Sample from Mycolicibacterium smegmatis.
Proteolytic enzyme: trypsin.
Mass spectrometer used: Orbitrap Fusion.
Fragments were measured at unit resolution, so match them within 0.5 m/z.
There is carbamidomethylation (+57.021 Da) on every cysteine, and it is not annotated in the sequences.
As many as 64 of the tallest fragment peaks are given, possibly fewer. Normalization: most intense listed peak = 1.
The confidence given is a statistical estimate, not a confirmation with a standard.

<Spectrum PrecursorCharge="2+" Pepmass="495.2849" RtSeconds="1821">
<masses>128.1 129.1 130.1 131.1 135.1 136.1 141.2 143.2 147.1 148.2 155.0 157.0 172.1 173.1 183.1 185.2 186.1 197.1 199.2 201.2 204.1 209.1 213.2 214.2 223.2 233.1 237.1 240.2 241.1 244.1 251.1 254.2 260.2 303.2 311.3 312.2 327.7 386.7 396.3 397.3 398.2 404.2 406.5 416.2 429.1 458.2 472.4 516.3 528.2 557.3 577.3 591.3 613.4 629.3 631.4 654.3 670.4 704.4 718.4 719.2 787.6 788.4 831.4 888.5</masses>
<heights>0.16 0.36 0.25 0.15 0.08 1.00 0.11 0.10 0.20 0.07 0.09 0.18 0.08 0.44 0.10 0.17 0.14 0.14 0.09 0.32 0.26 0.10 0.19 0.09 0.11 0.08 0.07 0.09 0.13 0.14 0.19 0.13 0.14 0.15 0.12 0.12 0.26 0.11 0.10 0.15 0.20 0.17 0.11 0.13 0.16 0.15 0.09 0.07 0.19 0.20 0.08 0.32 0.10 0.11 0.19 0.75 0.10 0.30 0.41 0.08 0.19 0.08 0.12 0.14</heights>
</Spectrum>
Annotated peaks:
718.4  y8
129.1  y1-H2O
204.1  y2
557.3  y6-NH3
147.1  y1
398.2  b5-H2O
631.4  y7
404.2  y4
303.2  y3
244.1  a3
416.2  b5
254.2  b3-H2O
831.4  y9
613.4  y7-H2O
Best hit: ASISGAVTVGK [0.99]
Formula: C42H76N12O15
Precursor mass error: -0.1 ppm
Backbone bonds with an ion: 8 of 10
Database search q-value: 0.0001
Species: Mycolicibacterium smegmatis